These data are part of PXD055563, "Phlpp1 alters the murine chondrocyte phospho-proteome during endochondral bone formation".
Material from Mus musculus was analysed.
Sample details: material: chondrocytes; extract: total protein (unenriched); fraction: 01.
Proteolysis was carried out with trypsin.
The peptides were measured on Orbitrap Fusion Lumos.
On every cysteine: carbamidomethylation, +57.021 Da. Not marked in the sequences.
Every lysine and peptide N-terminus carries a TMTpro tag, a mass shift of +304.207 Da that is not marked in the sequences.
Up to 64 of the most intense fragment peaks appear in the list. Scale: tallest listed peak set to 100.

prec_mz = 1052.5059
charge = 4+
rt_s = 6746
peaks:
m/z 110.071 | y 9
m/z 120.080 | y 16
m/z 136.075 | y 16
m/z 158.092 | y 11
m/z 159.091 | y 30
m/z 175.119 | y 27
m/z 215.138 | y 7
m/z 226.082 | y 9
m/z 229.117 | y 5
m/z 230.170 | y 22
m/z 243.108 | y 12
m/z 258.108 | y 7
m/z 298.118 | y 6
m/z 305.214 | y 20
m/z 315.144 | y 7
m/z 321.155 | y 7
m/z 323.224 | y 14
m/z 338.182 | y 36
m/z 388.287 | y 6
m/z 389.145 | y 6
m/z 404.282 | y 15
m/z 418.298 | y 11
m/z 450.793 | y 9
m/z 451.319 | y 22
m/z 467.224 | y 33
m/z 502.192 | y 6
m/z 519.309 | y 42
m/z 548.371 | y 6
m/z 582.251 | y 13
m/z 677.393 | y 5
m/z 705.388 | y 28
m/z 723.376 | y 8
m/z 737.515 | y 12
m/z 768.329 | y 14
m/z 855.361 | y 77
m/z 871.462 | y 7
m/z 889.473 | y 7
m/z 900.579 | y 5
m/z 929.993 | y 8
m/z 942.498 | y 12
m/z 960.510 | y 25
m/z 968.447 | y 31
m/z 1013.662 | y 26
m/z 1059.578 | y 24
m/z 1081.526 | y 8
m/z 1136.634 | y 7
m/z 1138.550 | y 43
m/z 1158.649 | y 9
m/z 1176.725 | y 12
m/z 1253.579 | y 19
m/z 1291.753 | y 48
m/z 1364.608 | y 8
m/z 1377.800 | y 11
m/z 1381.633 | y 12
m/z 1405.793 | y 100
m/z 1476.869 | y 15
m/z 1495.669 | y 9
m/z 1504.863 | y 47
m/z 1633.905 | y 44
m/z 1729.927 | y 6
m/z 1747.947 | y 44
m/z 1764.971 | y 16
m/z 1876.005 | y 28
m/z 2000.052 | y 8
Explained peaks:
mz,ion
120.080,immonium F
136.075,immonium Y
158.092,y1-NH3
159.091,immonium W
175.119,y1
229.117,internal-VE
243.108,internal-NQ
258.108,internal-QE
305.214,cleaved tag
315.144,internal-QW
321.155,y2-NH3
338.182,y2
389.145,internal-SWD
450.793,b2^2+
467.224,y3
582.251,y4
737.515,b1
768.329,y5
855.361,y6
900.579,b2
929.993,b10-NH3^2+
968.447,y7
1013.662,b3
1081.526,y8
1138.550,y9
1176.725,b4
1253.579,y10
1291.753,b5
1364.608,y11-NH3
1377.800,a6
1381.633,y11
1405.793,b6
1476.869,a7
1495.669,y12
1504.863,b7
1633.905,b8
1729.927,b9-H2O
1747.947,b9
1876.005,b10
Assignment: KYIYDNVENQWQEFDMNQDGLISWDEYR
ID confidence: 99%
Monoisotopic mass: 4205.9926 Da
Mass error: +0.4 ppm
Intensity explained: 73%
Protein: Calumenin (Calu, Q6XLQ8)
Protein positions: 103-130
Organism: Mus musculus
Observed mass: 4205.994 Da
Stretches of unproven order: W11-M16